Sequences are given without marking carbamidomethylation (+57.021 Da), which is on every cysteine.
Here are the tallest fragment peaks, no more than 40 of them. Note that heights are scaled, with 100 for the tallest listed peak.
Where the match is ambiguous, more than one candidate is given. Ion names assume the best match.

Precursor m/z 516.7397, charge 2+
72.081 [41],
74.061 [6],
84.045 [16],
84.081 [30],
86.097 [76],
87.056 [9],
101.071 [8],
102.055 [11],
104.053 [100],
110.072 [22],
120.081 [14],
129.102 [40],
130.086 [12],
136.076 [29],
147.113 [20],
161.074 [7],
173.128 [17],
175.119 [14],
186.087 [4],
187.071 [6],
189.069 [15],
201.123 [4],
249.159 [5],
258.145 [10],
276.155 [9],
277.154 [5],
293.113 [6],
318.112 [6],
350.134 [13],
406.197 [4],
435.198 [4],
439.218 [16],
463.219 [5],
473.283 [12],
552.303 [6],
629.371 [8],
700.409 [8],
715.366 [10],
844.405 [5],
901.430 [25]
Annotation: [(147.113, "y1 +K"), (276.155, "y2 +E"), (439.218, "y3 +Y"), (552.303, "y4 +L"), (715.366, "y5 +Y"), (844.405, "y6 +E"), (901.430, "y7 +G"), (189.069, "b2 +MG"), (318.112, "b3 +E"), (129.102, "y1-H2O"), (130.086, "y1-NH3"), (258.145, "y2-H2O"), (161.074, "a2"), (187.071, "int(GE)"), (249.159, "int(YL-CO)"), (277.154, "int(YL)"), (293.113, "int(EY)"), (350.134, "int(GEY)"), (406.197, "int(EYL)"), (463.219, "int(GEYL)"), (84.045, "immonium E-H2O"), (84.081, "immonium K-NH3"), (86.097, "immonium L/I"), (102.055, "immonium E"), (104.053, "immonium M"), (136.076, "immonium Y")]
Best candidate: MGEYLYEK, probability 99%
Modifications: none; Elemental formula: C47H69N9O15S; Theoretical neutral mass: 1031.4634 Da; Error: +1.4 ppm; Cleavages seen: 7 of 7; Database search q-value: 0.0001; Order not shown by the fragments: none

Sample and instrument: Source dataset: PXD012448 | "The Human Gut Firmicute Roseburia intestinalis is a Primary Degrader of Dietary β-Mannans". The sample was sourced from Roseburia intestinalis L1-82. Mid-exponential cultures; bead-beating lysis, TCA precipitation, SDS-PAGE cut into five slices, in-gel tryptic digestion, C18 ZipTip desalting; nanoLC-MS/MS on Q Exactive; MaxQuant label-free quantification. Conditions of this sample: strain: L1-82; genome: PRJNA30005; medium: YCFA with 0.5% glucose; time: mid-exponential phase. The proteins underwent trypsin digestion. Acquired on Q Exactive with HCD.